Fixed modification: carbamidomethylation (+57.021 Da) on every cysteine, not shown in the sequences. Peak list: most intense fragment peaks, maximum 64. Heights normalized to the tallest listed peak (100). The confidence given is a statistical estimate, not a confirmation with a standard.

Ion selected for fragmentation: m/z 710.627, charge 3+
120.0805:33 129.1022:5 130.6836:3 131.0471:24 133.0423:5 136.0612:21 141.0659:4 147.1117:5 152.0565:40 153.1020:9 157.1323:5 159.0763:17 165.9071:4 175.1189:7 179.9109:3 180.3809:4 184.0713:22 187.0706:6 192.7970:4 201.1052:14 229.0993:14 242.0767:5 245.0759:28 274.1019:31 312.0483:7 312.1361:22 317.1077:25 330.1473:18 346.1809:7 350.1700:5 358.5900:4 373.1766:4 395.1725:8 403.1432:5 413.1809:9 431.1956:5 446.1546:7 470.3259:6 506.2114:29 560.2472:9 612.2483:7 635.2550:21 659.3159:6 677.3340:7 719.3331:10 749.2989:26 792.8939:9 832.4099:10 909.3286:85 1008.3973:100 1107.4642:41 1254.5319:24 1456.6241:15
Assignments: y1 = 175.1189; y3 = 346.1809; y4 = 506.2114; y5 = 635.2550; y6 = 749.2989; y7 = 909.3286; y8 = 1008.3973; y9 = 1107.4642; y10 = 1254.5319; y12 = 1456.6241; b1 = 131.0471; b3 = 317.1077; b4 = 446.1546; b2-H2O = 184.0713; internal-AD-CO = 159.0763; internal-AD = 187.0706; internal-PM-CO = 201.1052; internal-PM = 229.0993; internal-DE = 245.0759; internal-PMT-H2O = 312.1361; internal-PMT = 330.1473; internal-TTF = 350.1700; internal-PMTT = 431.1956; internal-PMTTFV = 677.3340; imm. F = 120.0805; imm. C(cam) = 133.0423
Peptide candidates:
- (carb)-SADEPMTTFVVCNECGNR	45%
- something unlisted	55%
Neutral mass: 2128.859 Da

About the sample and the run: The sample comes from Homo sapiens. Sample conditions: material: cancer cell line. For digestion, trypsin was used. These spectra were measured on Q Exactive Plus.